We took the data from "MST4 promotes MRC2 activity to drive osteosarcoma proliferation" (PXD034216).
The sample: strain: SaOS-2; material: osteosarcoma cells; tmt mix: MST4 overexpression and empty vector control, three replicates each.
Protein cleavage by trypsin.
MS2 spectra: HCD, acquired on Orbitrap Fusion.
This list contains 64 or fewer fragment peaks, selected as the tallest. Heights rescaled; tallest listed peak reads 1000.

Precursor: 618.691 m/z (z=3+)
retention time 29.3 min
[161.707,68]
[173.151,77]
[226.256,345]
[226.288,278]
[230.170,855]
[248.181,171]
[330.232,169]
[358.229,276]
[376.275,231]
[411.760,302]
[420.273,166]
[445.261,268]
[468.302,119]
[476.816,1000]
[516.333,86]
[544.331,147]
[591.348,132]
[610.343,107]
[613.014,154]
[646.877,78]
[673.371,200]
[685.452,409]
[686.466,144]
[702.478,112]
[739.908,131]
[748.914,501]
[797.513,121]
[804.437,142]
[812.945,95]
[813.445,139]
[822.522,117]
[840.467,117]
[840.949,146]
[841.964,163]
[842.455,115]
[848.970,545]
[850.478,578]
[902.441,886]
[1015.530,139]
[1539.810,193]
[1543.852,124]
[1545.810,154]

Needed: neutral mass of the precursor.
1853.051 Da; that is (m/z − 1.00728) times 3.

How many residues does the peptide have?
The peptide has 12 residues.

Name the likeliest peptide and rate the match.
[TMT6plex]-QSVENDIHGLRK[TMT6plex]
Probability: 0.99

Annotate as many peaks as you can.
mz,ion
230.170,cleaved tag
330.232,a1
358.229,b1
376.275,y1
411.760,y5-NH3++
420.273,y5++
445.261,b2
468.302,y6-NH3++
476.816,y6++
516.333,a3
544.331,b3
591.348,y8++
613.014,precursor-NH3+++
646.877,y9-H2O++
673.371,b4
685.452,y4-NH3
702.478,y4
739.908,b11++
748.914,y11++
822.522,y5-NH3
902.441,b6
1015.530,b7

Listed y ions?
y1, y4, y5, y6, y8 and y11.

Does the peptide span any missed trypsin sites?
The count is 1, after R11.